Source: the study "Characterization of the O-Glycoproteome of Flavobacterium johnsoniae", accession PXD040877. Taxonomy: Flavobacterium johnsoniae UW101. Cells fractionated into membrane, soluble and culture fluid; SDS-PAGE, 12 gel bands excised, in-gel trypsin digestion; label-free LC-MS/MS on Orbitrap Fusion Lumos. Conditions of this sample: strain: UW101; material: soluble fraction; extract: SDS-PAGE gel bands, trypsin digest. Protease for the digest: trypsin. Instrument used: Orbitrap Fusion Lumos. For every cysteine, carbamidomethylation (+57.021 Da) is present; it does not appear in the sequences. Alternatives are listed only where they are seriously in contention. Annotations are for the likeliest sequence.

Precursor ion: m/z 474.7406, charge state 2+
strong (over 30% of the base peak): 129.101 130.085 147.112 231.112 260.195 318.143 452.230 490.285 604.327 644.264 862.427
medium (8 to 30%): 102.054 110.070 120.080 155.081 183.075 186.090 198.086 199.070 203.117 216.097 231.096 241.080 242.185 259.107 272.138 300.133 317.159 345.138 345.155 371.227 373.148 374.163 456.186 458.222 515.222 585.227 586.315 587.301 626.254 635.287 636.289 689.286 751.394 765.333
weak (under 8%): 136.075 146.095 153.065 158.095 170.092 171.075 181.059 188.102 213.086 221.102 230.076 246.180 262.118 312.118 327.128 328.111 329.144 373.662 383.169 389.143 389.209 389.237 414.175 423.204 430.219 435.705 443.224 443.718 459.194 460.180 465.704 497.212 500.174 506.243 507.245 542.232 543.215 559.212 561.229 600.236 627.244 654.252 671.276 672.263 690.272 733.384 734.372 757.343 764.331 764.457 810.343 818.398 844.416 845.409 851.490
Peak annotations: 147.112 y1; 260.195 y2; 389.237 y3; 490.285 y4; 604.327 y5; 751.394 y6; 198.086 b2; 345.155 b3; 459.194 b4; 689.286 b6; 129.101 y1-H2O; 130.085 y1-NH3; 242.185 y2-H2O; 371.227 y3-H2O; 586.315 y5-H2O; 587.301 y5-NH3; 733.384 y6-H2O; 734.372 y6-NH3; 181.059 b2-NH3; 542.232 b5-H2O; 543.215 b5-NH3; 671.276 b6-H2O; 672.263 b6-NH3; 170.092 a2; 317.159 a3; 327.128 NTE-H2O internal; 345.138 NTE internal; 458.222 NTEI internal; 102.054 immonium E; 120.080 immonium F
Match: NT[-18.0106]FNTEIK - probable, 85%
Mods: dehydration on T2
Explained intensity: 49%
Bond coverage: 6 of 7
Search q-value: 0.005
Protein: Lipid/polyisoprenoid-binding YceI-like domain-containing protein (Fjoh_1778, A5FJ15)
Location: 70-77
Neutral mass: 947.467 Da
Order taken from the database: N1-T2